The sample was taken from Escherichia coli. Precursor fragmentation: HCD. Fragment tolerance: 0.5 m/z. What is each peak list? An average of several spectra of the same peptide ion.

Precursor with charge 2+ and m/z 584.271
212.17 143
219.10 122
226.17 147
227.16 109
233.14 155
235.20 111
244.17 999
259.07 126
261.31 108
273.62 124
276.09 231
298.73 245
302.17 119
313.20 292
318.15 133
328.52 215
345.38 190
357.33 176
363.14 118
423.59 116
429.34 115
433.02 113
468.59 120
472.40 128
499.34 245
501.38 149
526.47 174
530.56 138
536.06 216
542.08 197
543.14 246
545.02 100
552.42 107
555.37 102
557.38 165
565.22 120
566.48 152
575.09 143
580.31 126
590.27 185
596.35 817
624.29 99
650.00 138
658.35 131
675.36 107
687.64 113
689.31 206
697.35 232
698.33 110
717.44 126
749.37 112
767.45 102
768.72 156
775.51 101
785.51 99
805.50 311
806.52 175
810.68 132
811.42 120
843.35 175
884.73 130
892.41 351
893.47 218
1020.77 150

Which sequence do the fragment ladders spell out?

The precursor appears at m/z 584.271 with charge 2+; its neutral mass is 1166.527 Da.

Reading from the C-terminal end, the y series starts at water plus a proton (19.018):
y2 244.17: +225.15 = a gap consistent with K/Q + P
y3 357.33: +113.16 = L/I
y4 472.40: +115.07 = D
y5 543.14: +70.74 = A
y6 658.35: +115.21 = D
y7 805.50: +147.15 = F
y8 892.41: +86.91 = S
The last y ion falls 275.12 short of MH+, which corresponds to a gap consistent with F + K/Q, or K/Q + M(+15.99)

b series read N-terminus first; origin at a proton (1.007):
b2 276.09: +275.08 = a gap consistent with F + K/Q, or K/Q + M(+15.99)
b3 363.14: +87.05 = S
b? 811.42: +448.28 = an unread stretch
Step from the last b ion to MH+ less water: 338.10 = an unread stretch

Reading, N- to C-terminus: (275.08 Da)SFDADL(225.15 Da) (unresolved stretches are given as masses). L stands for leucine or isoleucine, which have the same mass.

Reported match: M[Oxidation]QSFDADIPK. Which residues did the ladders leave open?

M[Oxidation]Q accounts for the 275.08 gap (calc. 275.094).
PK accounts for the 225.15 gap (calc. 225.148).
The whole peptide comes to 1166.528 Da, against 1166.527 measured.

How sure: 0.99
Ions assigned: y2-H2O 226.17, y2 244.17, b2-NH3 259.07, b2 276.09, y3 357.33, b3 363.14, y4 472.40, y5 543.14, y6 658.35, y7 805.50, y7 13C 806.52, b7 811.42, y8 892.41, y8 13C 893.47